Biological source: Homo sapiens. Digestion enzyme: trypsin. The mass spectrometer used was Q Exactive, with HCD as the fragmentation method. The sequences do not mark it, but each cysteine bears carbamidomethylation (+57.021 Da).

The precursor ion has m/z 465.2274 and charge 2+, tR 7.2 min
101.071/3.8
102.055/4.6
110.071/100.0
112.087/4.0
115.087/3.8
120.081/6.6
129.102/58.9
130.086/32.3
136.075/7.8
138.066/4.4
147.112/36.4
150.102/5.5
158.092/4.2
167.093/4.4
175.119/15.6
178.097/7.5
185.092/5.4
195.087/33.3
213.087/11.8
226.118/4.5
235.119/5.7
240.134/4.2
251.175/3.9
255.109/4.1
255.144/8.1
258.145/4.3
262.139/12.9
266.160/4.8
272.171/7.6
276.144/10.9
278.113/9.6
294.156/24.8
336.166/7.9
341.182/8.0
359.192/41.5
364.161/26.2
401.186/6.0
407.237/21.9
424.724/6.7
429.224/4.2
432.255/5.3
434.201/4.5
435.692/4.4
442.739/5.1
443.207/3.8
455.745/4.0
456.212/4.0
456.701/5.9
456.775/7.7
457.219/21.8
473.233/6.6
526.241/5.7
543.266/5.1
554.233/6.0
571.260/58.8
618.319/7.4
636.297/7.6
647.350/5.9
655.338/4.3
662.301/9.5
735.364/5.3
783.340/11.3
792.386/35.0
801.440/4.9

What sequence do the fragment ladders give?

Since the precursor at m/z 465.2274 has charge 2+, its neutral mass is 928.440 Da.

We read the y series from the C-terminus, starting from water plus a proton (19.018):
y1 147.112: +128.094 = K
y2 262.139: +115.027 = maybe D
y3 359.192: +97.053 = P
y4 473.233: +114.041 = N
y5 636.297: +163.064 = Y
y6 735.364: +99.067 = V
y7 792.386: +57.022 = G
Between the last y ion and the whole peptide (MH+): 137.06 = H

b-ion series, N-terminus onward, starting at 1.007 (a proton):
b2 195.087: +194.080 = maybe G + H; order not shown
b3 294.156: +99.069 = V
b4 457.219: +163.063 = Y
b5 571.260: +114.041 = N
b7 783.340: +212.080 = maybe D + P; order not shown
The gap from the last b ion to the whole peptide (MH+, less water) is 128.10, which corresponds to K

Combined: HGVYNP(115.027 Da)K. These steps give only the mass of each gap.

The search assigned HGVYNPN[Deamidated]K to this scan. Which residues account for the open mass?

N[Deamidated] accounts for the 115.027 gap (calc. 115.027).
The peptide's calculated mass is 928.440 Da.

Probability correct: 0.99
Peaks accounted for: y(1) = 147.112, y(2) = 262.139, y(3) = 359.192, y(4) = 473.233, y(5) = 636.297, y(6) = 735.364, y(7) = 792.386, b(2) = 195.087, b(3) = 294.156, b(4) = 457.219, b(5) = 571.260, b(7) = 783.340, y(1)-H2O = 129.102, y(1)-NH3 = 130.086, y(3)-H2O = 341.182, y(4)-NH3 = 456.212, b(3)-H2O = 276.144, b(5)-NH3 = 554.233, a(2) = 167.093, a(3) = 266.160, a(4) = 429.224, a(5) = 543.266, PN[Deamidated]-CO internal = 185.092, PN[Deamidated] internal = 213.087, YN internal = 278.113, GVYN internal = 434.201, imm. H = 110.071, imm. Y = 136.075